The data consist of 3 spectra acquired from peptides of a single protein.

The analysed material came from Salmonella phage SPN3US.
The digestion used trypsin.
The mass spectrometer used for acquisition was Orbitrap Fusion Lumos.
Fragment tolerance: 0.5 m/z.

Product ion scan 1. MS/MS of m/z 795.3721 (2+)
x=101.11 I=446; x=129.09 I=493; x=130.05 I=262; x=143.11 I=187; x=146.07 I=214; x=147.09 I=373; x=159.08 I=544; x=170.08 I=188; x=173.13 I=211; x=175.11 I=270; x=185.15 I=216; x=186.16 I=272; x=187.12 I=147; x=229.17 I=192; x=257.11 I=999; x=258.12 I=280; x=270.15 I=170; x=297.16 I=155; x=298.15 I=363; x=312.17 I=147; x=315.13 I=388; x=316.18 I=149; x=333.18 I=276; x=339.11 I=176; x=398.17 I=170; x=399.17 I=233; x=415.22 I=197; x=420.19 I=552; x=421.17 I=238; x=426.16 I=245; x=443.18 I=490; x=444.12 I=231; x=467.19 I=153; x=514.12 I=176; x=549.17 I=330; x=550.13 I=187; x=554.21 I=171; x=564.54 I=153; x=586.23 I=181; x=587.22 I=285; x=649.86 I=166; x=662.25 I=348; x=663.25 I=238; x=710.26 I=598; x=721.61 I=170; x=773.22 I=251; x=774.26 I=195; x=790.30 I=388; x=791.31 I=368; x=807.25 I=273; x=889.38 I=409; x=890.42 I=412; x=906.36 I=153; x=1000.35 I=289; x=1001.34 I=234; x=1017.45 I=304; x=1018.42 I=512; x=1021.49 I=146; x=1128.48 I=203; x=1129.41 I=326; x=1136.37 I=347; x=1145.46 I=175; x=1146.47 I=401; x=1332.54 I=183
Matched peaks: {"175.11": "y1 +R", "312.17": "y2 +H", "443.18": "y3 +M", "807.25": "y6 +SNY", "906.36": "y7 +V", "1021.49": "y8 +D", "1136.37": "y9 +D", "662.25": "y11++ +SV", "710.26": "y12++ +P", "143.11": "a2", "426.16": "y3-NH3 or a5"}
Likeliest peptide: GIPSVDDVSNYMHR
Match confidence: confident, 99%

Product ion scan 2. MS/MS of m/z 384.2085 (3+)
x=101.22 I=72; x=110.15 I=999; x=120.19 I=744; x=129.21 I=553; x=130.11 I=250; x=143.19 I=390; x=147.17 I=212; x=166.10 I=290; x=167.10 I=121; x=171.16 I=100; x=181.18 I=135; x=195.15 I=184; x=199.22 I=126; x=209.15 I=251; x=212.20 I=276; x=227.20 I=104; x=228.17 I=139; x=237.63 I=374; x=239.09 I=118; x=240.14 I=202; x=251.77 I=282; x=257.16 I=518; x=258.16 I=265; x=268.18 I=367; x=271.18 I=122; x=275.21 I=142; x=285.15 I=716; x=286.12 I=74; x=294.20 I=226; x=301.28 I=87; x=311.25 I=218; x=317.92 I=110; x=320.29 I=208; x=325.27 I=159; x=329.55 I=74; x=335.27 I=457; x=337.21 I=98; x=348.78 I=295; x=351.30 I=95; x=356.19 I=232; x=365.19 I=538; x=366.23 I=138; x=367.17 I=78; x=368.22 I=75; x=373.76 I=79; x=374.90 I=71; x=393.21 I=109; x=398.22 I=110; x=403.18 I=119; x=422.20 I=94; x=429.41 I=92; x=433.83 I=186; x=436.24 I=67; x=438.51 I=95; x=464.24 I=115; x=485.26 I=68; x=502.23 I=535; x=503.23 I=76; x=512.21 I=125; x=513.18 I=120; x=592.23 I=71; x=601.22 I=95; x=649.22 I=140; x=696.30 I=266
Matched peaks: {"147.17": "y1 +K", "275.21": "y2 +Q", "403.18": "y3 +Q", "251.77": "y4++ +V", "320.29": "y5++ +H", "696.30": "y6 +G", "348.78": "y6++", "398.22": "y7++ +V", "433.83": "y8++ +A", "335.27": "y9+++ +H", "285.15": "b2 +FH", "143.19": "b2++", "356.19": "b3 +A", "228.17": "b4++ +V", "512.21": "b5 +G", "325.27": "b6++ +H", "129.21": "y1-H2O", "485.26": "y4-NH3", "502.23": "y4 or y9++", "110.15": "imm H", "120.19": "imm F"}
Likeliest peptide: FHAVGHVQQK
Match confidence: confident, 99%

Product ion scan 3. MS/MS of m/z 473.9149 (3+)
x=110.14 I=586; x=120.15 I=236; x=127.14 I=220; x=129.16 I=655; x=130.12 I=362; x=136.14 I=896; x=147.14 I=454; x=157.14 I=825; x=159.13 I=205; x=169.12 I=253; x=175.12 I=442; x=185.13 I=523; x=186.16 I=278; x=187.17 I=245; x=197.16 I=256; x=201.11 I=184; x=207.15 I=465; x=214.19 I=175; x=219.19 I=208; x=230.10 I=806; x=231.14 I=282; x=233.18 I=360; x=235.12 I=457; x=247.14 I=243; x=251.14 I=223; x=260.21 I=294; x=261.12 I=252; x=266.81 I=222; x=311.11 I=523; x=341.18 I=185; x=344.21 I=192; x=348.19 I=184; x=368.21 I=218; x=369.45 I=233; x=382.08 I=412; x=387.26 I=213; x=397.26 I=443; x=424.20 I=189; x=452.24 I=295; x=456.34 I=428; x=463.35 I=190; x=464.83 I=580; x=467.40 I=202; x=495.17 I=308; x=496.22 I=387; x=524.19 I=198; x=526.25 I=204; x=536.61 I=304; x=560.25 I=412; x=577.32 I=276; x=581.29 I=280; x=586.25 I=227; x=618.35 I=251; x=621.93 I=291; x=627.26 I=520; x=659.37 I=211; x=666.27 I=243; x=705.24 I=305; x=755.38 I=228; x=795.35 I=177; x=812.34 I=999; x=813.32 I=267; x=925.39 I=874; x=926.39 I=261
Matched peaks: {"147.14": "y1 +K", "260.21": "y2 +L", "526.25": "y4 +EH", "627.26": "y5 +T", "755.38": "y6 +Q", "812.34": "y7 +G", "925.39": "y8 +L", "463.35": "y8++", "536.61": "y9++ +M[Oxidation]", "618.35": "y10++ +Y", "185.13": "b2 +IA", "348.19": "b3 +Y", "495.17": "b4 +M[Oxidation]", "795.35": "y7-NH3", "157.14": "a2", "397.26": "y3 or b7++", "110.14": "imm H", "136.14": "imm Y", "813.32": "y7 isotope", "926.39": "y8 isotope"}
Likeliest peptide: IAYM[Oxidation]LGQTEHLK
Match confidence: confident, 99%

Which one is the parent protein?
Putative HD domain protein (SPN3US_0251, G5DEZ4).

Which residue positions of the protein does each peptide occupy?
IAYMLGQTEHLK (43-54), GIPSVDDVSNYMHR (133-146), FHAVGHVQQK (163-172).

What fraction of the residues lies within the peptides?
Coverage 16% (36/223 residues).